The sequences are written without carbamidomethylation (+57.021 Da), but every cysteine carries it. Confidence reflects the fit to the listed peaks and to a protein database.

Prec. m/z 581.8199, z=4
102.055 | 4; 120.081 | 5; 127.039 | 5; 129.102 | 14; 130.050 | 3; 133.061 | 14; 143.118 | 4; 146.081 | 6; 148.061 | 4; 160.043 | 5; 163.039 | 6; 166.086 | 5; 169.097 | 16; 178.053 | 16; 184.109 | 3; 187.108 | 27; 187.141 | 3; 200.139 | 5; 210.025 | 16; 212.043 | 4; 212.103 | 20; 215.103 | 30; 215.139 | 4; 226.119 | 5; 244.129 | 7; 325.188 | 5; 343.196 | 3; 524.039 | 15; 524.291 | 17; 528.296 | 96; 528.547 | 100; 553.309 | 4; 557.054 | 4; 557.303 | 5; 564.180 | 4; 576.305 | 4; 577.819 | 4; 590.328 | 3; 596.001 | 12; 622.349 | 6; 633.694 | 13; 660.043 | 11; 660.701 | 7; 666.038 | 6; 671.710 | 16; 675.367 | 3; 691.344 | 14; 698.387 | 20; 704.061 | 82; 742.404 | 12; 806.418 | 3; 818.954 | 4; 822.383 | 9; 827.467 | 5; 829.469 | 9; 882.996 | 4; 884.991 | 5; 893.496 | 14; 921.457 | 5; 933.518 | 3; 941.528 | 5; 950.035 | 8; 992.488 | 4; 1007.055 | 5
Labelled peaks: 133.06 [y1] | 829.47 [y14++] | 553.31 [y14+++] | 893.50 [y15++] | 596.00 [y15+++] | 950.04 [y16++] | 633.69 [y16+++] | 1007.06 [y17++] | 671.71 [y17+++] | 704.06 [y18+++] | 528.30 [y18++++] | 742.40 [y19+++] | 557.05 [y19++++] | 215.10 [b2] | 827.47 [y7-H2O] | 884.99 [y15-NH3++] | 941.53 [y16-NH3++] | 187.11 [a2] | 325.19 [int. PNI] | 102.06 [imm. E] | 528.55 [y18++++ iso1] | 557.30 [y19++++ iso1]
Leading candidate: VDPNIQAVRTQEKEQIKTLN [good]
PTMs: none | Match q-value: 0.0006 | Species: Homo sapiens | Stretches of unproven order: A7-L19

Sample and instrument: organism=Homo sapiens. Sample conditions: genotype: CPE knockout. These peptides were analyzed without prior protease digestion. The mass spectrometer was Orbitrap Exploris 480.